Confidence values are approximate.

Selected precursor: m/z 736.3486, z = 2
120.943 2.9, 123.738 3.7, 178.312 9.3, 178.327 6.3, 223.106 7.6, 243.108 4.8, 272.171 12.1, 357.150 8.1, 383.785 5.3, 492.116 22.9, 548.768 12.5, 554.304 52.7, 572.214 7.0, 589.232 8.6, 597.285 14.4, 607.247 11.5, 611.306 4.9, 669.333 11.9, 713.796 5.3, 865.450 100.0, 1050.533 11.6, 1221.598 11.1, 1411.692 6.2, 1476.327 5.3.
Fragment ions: 272.171 (y(2) +PR) | 554.304 (y(5) +PAN) | 669.333 (y(6) +D) | 865.450 (y(8) +PV) | 1050.533 (y(10) +GQ) | 1221.598 (y(13) +GGG) | 611.306 (y(13)(2+)) | 607.247 (b(7)) | 589.232 (b(7)-H2O) | 223.106 (a(2)) | 243.108 (internal GGQ)
Possible sequences:
#1 SYGGGGQPVDPANPR: 90%
Modifications: none
Elemental formula: C62H94N20O22
Calculated monoisotopic mass: 1470.6852 Da
Precursor error: -1.7 ppm
Explained intensity: 68%
Bonds covered: 6 of 14
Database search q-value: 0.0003
Precursor neutral mass: 1470.683 Da
Residues whose order the peaks leave open: S1-Y2, G6-Q7, P8-V9, P11-N13, P14-R15

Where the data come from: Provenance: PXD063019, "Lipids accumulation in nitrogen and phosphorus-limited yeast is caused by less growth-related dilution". The study's record names Yarrowia lipolytica and Rhodotorula toruloides. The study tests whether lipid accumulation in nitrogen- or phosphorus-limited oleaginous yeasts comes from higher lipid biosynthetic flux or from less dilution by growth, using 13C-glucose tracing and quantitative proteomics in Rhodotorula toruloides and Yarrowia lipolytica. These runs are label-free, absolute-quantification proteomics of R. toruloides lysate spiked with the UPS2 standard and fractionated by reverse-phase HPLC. Conditions of this sample: strain: IFO0880; material: cells; method: label-free data-dependent acquisition, Orbitrap Fusion Lumos. Protein digestion was performed with trypsin. Peptides were fragmented with HCD.